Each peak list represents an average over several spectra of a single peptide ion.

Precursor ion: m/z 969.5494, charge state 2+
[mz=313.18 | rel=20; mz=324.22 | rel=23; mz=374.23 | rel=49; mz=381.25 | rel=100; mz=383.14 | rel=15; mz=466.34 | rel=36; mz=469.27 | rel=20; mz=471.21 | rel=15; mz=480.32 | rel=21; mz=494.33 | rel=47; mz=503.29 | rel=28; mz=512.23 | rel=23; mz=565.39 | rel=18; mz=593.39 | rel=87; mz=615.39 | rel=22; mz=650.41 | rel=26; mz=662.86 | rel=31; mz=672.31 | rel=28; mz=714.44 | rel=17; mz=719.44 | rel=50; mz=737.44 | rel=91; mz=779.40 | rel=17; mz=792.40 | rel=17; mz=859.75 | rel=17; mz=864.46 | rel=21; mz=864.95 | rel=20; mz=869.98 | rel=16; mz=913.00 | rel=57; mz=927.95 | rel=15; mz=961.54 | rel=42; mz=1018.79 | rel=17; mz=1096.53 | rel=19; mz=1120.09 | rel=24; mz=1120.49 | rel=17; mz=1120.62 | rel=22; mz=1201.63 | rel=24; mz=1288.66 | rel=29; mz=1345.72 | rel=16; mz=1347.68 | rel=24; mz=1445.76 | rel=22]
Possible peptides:
  IPLGLVGSPMQMVLQNIK, probability 99%
Molecular formula: C87H152N22O23S2
Calculated monoisotopic mass: 1937.0842 Da
Matched intensity: 63%
Cleavages seen: 11 of 17
Order taken from the database: P9-M12, L14-Q15, N16-K18
Peak labels: 381.25 b4; 737.44 b8; 593.39 b6; 913.00 y17^2; 719.44 b8-H2O; 374.23 y3; 494.33 b5; 466.34 a5; 1288.66 y11; 650.41 b7; 1201.63 y10; 324.22 b3; 615.39 y5; 864.46 y16^2; 480.32 int. PLGLV; 864.95 y16^2+i; 469.27 int. LQNI; 779.40 y14^2; 714.44 y6

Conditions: The origin of the sample is Zea mays. Method used for fragmentation: CID.